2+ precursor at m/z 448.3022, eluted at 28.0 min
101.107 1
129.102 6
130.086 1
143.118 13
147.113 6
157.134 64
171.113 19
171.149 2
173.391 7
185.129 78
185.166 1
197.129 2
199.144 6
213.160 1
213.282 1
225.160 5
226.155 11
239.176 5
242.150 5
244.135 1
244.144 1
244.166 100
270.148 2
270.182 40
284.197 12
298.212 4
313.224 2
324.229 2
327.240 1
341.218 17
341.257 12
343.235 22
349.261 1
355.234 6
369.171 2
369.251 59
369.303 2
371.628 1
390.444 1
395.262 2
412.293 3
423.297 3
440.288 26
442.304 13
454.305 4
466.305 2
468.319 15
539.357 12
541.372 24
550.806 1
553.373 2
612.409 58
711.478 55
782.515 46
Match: IAVAVVVPK - 99%
Mods: none
Theoretical neutral mass: 894.5902 Da
Cleavages seen: 8 of 8
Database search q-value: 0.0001
Protein match: Penicillin-binding protein A (pbpA, A0A0D8FUB7)
Position in protein: 452-460
Measured neutral mass: 894.590 Da
Order taken from the database: none
Labelled peaks:
147.113,y1 +K
244.166,y2 +P
343.235,y3 +V
442.304,y4 +V
541.372,y5 +V
612.409,y6 +A
711.478,y7 +V
782.515,y8 +A
185.129,b2 +IA
284.197,b3 +V
355.234,b4 +A
454.305,b5 +V
553.373,b6 +V
129.102,y1-18
130.086,y1-17
226.155,y2-18
157.134,a2
327.240,a4
143.118,internal AV-28
171.113,internal AV
171.149,internal VV-28
197.129,internal VP
199.144,internal VV
242.150,internal AVA
270.182,internal VAV
298.212,internal VVV
341.218,internal AVAV
369.251,internal VAVV
101.107,imm. K

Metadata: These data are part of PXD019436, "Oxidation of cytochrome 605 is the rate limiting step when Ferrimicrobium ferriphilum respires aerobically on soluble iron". Sample origin: Ferrimicrobium acidiphilum DSM 19497. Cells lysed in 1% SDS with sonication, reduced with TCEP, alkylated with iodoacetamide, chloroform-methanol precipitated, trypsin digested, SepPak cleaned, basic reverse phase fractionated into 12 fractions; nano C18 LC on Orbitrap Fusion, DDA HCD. Proteins were digested with trypsin. Data were collected with HCD fragmentation on Orbitrap Fusion.